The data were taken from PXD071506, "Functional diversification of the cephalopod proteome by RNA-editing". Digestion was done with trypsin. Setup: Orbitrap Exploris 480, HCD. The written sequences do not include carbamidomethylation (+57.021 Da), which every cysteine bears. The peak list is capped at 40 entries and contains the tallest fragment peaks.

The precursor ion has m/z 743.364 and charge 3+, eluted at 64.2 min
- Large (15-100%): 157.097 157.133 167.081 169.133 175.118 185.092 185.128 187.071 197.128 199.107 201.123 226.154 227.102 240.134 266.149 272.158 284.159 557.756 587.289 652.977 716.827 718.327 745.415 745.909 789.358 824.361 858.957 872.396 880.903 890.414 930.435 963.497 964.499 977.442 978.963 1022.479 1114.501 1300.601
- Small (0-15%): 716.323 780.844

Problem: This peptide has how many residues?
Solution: 21 residues in total.

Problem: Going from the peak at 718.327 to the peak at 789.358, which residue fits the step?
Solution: Spacing 71.031 -> alanine (A), residue mass 71.037.

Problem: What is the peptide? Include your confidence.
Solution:
1. ALSPVLSEMSVHSTAMSHTSR | 0.99

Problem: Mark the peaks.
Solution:
| m/z | ion |
|---|---|
| 880.903 | y16^2 |
| 157.133 | a2 |
| 169.133 | PV-CO internal |
| 185.128 | b2 |
| 977.442 | y9 |
| 1114.501 | y10 |
| 824.361 | y15^2 |
| 197.128 | PV internal |
| 978.963 | y18^2 |
| 175.118 | y1 |
| 185.092 | SP internal |
| 284.159 | SPV internal |
| 157.097 | SP-CO internal |
| 930.435 | y17^2 |
| 652.977 | y18^3 |
| 872.396 | y8-H2O |
| 890.414 | y8 |
| 1022.479 | y19^2 |
| 1300.601 | y12 |
| 557.756 | y10^2 |
| 272.158 | b3 |
| 266.149 | SPV-H2O internal |
| 716.827 | y13^2 M+1 |
| 201.123 | LS internal |
| 789.358 | y7 |
| 587.289 | y5 |
| 167.081 | SP-H2O internal |
| 718.327 | y6 |
| 716.323 | y13^2 |
| 780.844 | y14^2 |